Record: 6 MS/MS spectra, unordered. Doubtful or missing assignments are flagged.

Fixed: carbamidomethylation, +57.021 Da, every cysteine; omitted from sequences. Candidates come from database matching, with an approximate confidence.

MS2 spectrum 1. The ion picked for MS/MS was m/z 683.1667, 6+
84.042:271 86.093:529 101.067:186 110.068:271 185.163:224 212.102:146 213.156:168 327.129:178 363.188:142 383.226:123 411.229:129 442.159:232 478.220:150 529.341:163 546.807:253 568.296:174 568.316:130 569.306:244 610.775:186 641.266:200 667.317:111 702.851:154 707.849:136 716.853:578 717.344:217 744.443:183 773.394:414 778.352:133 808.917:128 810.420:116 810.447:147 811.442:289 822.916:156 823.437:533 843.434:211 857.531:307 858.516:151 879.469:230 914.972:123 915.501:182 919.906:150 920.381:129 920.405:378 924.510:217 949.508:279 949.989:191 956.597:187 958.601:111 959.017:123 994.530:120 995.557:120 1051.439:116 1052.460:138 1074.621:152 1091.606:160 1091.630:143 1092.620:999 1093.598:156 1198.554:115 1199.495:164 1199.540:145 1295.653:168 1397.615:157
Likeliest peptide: LVLGTHTSDEQNHLVIASVQLPNDDAQFDASHYDSEK, probable
Intensity explained: 30%
Backbone bonds with an ion: 13 of 36
Neutral mass: 4092.957 Da
Peaks accounted for: a_2+ = 185.16 | b_2+ = 213.16 | internal PND = 327.13 | y_3+ = 363.19 | internal PNDD = 442.16 | y_4+ = 478.22 | y_5+ = 641.27 | b_13-H2O++ = 707.85 | b_13++ = 716.85 | b_14++ = 773.39 | y_6+ = 778.35 | b_15++ = 822.92 | b_16++ = 879.47 | b_17++ = 914.97 | b_18-H2O++ = 949.51 | b_18-NH3++ = 949.99 | y_9+ = 1051.44 | b_12+ = 1295.65 | y_12+ = 1397.62

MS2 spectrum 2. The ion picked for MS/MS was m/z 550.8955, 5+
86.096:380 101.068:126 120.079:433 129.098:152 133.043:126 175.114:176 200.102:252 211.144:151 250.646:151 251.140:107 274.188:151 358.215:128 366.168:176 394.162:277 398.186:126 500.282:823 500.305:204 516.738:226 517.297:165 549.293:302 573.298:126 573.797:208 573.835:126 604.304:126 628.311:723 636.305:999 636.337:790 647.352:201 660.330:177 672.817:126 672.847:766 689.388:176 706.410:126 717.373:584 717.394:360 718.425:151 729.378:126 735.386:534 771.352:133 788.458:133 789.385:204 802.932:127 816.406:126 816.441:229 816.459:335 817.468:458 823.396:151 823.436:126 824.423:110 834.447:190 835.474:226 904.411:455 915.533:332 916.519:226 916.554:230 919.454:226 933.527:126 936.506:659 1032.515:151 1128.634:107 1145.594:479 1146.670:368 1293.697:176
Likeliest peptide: DNTIEHLLPLFLAQLKDECPEVR, probable
Intensity explained: 28%
Backbone bonds with an ion: 6 of 22
Neutral mass: 2749.441 Da
Peaks accounted for: imm(L/I) = 86.10 | imm(F) = 120.08 | imm(C(cam)) = 133.04 | y_4++ = 250.65 | y_2+ = 274.19 | internal PLF = 358.22 | y_4+ = 500.28 | y_8++ = 516.74 | y_14+++ = 573.30 | y_10-H2O++ = 628.31 | b_11++ = 647.35 | y_12++ = 729.38 | y_6-H2O+ = 771.35 | b_7+ = 823.40 | b_8-NH3+ = 919.45 | y_19-NH3++ = 1145.59 | b_11+ = 1293.70

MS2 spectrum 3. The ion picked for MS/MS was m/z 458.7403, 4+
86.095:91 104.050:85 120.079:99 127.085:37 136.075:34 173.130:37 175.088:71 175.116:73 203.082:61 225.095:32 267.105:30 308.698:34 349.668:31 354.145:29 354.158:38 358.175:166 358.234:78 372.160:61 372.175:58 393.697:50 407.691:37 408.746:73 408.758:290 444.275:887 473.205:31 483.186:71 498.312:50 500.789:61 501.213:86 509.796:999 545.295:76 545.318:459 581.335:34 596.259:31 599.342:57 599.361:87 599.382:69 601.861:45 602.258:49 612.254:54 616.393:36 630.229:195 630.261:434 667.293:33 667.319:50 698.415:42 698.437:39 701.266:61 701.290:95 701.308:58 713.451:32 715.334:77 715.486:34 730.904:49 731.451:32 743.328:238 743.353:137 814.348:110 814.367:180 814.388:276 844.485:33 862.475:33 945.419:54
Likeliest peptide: FSHEEIAMATVTALRR, secure
Intensity explained: 68%
Backbone bonds with an ion: 10 of 15
Neutral mass: 1830.932 Da
Peaks accounted for: imm(L/I) = 86.10 | imm(M) = 104.05 | imm(F) = 120.08 | y_1+ = 175.12 | y_5++ = 308.70 | internal SHE = 354.15 | b_3-H2O+ = 354.16 | y_6++ = 358.23 | b_3+ = 372.16 | b_6++ = 372.18 | b_7++ = 407.69 | y_7++ = 408.76 | y_8++ = 444.28 | b_8++ = 473.21 | internal SHEE = 483.19 | y_4-NH3+ = 498.31 | y_9-H2O++ = 500.79 | b_4+ = 501.21 | y_9++ = 509.80 | y_10++ = 545.32 | y_5-NH3+ = 599.36 | y_11++ = 601.86 | a_5+ = 602.26 | y_5+ = 616.39 | b_5+ = 630.26 | y_6-NH3+ = 698.44 | y_13++ = 730.90 | b_6+ = 743.33 | b_7+ = 814.37 | b_8+ = 945.42

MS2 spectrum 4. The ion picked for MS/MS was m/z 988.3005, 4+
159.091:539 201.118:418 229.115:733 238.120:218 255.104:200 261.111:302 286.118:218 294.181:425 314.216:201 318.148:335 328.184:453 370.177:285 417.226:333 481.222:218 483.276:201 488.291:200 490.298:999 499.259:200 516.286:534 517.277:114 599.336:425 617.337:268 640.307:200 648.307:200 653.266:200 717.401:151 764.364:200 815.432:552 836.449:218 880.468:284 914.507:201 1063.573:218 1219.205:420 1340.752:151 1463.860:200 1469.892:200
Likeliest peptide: VEVAPGYVVTVLTWPGTNPTLSSILLNSHTDVVPVFK, uncertain
Neutral mass: 3949.173 Da
Peaks accounted for: imm(W) = 159.09 | b_2+ = 229.12 | y_2+ = 294.18 | b_3+ = 328.18 | y_4+ = 490.30 | internal PTLSSI = 599.34 | b_8+ = 815.43 | b_9+ = 914.51

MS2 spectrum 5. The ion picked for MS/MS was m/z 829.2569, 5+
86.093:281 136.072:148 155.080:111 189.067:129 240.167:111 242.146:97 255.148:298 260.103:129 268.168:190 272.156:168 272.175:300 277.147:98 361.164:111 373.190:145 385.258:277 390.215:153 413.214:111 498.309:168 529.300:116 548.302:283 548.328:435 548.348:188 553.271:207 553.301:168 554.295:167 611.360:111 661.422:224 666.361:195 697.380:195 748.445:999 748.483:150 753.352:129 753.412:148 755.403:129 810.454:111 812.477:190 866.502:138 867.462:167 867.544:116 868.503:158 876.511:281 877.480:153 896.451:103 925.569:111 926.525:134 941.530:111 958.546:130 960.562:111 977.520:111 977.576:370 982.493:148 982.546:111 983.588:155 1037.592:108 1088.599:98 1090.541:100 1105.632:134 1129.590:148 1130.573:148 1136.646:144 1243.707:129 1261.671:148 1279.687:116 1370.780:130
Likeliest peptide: TGKPLSVELGPGIMGAIFDGIQRPLSDISSQTQSIYIPR, uncertain
Neutral mass: 4141.248 Da
Peaks accounted for: y_2-NH3+ = 255.15 | internal LGP = 268.17 | y_2+ = 272.18 | y_3+ = 385.26 | y_4+ = 548.33 | y_9++ = 553.30 | y_5+ = 661.42 | y_6+ = 748.45 | b_8+ = 812.48 | y_7+ = 876.51 | b_10+ = 982.55 | y_9-NH3+ = 1088.60 | y_9+ = 1105.63 | b_12+ = 1136.65 | y_11-H2O+ = 1261.67 | y_11+ = 1279.69

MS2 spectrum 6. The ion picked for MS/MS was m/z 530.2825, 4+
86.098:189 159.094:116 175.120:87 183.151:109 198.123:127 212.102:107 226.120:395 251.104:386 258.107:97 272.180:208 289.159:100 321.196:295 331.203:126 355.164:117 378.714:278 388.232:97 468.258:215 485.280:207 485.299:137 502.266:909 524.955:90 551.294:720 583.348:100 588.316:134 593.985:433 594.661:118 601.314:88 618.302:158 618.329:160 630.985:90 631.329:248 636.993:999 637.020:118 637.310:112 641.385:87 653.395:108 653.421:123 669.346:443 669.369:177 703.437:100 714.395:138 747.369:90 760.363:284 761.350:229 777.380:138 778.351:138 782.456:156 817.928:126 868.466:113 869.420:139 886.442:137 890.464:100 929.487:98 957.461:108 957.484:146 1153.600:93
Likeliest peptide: LPQEPGREQVVEDRPVGGR, probable
Intensity explained: 20%
Backbone bonds with an ion: 7 of 18
Neutral mass: 2117.101 Da
Peaks accounted for: imm(L/I) = 86.10 | y_1+ = 175.12 | a_2+ = 183.15 | y_3+ = 289.16 | y_6++ = 321.20 | y_7++ = 378.71 | y_4+ = 388.23 | y_5-NH3+ = 468.26 | y_5+ = 485.28 | y_16+++ = 593.99 | y_6+ = 641.39 | y_16++ = 890.46

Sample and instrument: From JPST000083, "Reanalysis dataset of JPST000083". The origin of the sample is Homo sapiens. Protein digestion was performed with trypsin. The instrument used was TripleTOF 5600.